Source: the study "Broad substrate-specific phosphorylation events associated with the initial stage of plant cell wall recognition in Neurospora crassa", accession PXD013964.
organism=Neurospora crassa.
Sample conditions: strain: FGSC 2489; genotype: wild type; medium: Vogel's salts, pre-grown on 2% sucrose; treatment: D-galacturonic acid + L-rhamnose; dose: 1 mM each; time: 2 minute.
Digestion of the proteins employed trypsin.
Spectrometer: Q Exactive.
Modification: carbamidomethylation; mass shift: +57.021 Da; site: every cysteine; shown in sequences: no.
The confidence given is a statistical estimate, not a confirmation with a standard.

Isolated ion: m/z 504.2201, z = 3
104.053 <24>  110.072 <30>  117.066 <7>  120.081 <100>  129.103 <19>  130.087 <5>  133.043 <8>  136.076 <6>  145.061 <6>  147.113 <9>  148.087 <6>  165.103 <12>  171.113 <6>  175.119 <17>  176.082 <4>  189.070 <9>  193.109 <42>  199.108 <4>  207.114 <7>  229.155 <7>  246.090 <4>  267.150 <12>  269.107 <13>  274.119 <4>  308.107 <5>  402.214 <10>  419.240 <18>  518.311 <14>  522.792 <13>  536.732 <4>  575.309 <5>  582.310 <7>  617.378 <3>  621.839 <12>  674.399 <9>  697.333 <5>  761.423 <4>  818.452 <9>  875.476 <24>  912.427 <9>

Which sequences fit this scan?
GSFFCSQDCFKK
ID confidence: 99%
Other contenders: none in contention

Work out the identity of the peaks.
- 147.11: y(1) +K
- 582.31: y(4) +CFK
- 697.33: y(5) +D
- 912.43: y(7) +SQ
- 536.73: y(8)++ +C
- 145.06: b(2) +GS
- 129.10: y(1)-H2O
- 130.09: y(1)-NH3
- 274.12: b(3)-H2O
- 117.07: a(2)
- 120.08: imm. F
- 133.04: imm. C(cam)

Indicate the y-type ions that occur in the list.
y1, y4, y5, y7 and y8.

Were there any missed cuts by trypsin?
1 missed: after K11.

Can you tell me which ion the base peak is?
m/z: 120.081 | Ion: imm. F | Description: the immonium ion of phenylalanine

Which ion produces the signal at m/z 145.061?
m/z 145.061 is labelled b(2), which refers to the first 2 residues (GS), charge 1+.